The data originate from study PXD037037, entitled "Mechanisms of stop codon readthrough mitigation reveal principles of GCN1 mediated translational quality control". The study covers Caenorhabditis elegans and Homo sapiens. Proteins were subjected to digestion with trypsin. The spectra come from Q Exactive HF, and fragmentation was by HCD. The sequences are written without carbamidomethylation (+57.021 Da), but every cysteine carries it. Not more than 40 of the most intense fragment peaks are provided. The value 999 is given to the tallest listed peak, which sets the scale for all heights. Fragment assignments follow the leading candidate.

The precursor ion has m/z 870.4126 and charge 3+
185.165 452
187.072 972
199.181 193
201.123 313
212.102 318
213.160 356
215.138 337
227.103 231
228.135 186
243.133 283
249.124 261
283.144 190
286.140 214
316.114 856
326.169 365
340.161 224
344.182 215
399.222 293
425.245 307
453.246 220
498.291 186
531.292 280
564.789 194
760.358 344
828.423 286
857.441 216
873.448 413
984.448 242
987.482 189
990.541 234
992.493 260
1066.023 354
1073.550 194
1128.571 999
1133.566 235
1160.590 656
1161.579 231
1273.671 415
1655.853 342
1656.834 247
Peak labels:
531.292  y4
760.358  y6
873.448  y7
1073.550  y9
1160.590  y10
1273.671  y11
1655.853  y15
828.423  y15^2
992.493  y18^2
1066.023  y19^2
187.072  b2
316.114  b3
185.165  VL-28 internal
201.123  LS internal
213.160  VL internal
215.138  LE-28 internal
228.135  LN internal
243.133  LE internal
Ranked matches:
1) DAEYFDNVSTGHLSTVLNDNLER	0.99
PTMs: none
Formula: C111H169N31O42
Monoisotopic mass: 2608.2041 Da
Intensity explained: 55%
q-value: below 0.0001
Source protein: p-GlycoProtein related (pgp-7, Q22655)
Organism: Caenorhabditis elegans
Neutral mass: 2608.216 Da